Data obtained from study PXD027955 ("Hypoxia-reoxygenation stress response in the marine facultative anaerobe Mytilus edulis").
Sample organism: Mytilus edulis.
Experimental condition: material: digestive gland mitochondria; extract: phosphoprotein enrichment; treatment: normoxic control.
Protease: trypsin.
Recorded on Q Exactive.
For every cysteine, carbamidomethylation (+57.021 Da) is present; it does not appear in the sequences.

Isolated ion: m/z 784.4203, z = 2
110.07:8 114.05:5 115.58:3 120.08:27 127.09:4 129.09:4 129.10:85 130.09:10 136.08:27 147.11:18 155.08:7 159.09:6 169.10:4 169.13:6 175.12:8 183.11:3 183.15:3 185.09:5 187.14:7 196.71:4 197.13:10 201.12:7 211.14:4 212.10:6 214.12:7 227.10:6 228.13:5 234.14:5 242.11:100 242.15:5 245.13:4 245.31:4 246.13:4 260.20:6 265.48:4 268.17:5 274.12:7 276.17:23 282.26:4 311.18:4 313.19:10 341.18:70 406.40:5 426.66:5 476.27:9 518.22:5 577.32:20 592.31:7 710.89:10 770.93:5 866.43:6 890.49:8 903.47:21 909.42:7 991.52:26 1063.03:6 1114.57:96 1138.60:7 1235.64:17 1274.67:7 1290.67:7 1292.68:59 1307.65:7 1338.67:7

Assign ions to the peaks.
immonium F (120.08); y1-H2O+ (129.10); y1-NH3+ (130.09); y1+ (147.11); y2+ (260.20); b2+ (276.17); y4+ (476.27); b5+ (577.32); y13++ (710.89); y8+ (890.49); b9+ (991.52); y10+ (1138.60); y11+ (1235.64); y12-H2O+ (1274.67); y12+ (1292.68)

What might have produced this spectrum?
- FKGPFTDVVTSELK 0.99